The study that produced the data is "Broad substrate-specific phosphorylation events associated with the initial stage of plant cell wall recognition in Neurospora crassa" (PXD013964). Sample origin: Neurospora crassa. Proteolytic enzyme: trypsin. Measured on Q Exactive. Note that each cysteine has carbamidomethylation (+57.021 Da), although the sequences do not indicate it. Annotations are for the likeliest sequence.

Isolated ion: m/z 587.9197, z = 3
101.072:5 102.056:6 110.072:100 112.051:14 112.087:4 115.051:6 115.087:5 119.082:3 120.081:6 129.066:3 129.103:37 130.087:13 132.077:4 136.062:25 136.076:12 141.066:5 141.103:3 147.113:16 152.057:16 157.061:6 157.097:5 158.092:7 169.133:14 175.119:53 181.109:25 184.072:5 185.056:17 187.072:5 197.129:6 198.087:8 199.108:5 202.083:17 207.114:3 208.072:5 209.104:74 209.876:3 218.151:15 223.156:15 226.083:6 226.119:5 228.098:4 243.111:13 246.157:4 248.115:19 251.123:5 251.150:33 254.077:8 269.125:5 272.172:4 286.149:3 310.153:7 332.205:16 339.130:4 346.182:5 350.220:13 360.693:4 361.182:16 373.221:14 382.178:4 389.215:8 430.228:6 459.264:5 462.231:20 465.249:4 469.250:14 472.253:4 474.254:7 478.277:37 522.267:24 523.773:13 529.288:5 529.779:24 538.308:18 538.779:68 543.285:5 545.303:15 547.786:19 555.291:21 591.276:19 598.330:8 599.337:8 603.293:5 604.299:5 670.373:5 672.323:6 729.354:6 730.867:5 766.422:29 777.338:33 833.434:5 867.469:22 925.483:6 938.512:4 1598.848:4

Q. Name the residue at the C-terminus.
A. R, that is, arginine.

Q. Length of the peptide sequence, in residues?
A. A total of 16 residues.

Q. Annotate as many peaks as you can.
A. 101.07 -> imm Q; 102.06 -> imm E; 110.07 -> imm H; 112.09 -> imm R-17; 158.09 -> y1-17; 175.12 -> y1; 223.16 -> a2; 251.15 -> b2; 286.15 -> y2-18; 332.21 -> b3-18; 350.22 -> b3; 361.18 -> y3; 462.23 -> y4; 478.28 -> b4; 591.28 -> y5; 777.34 -> y7

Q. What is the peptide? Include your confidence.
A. HLVQPGDS(ph)AGEETGER
Certainty: 0.99

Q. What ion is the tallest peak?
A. The ion at m/z 110.072 is imm H, corresponding to the immonium ion of histidine.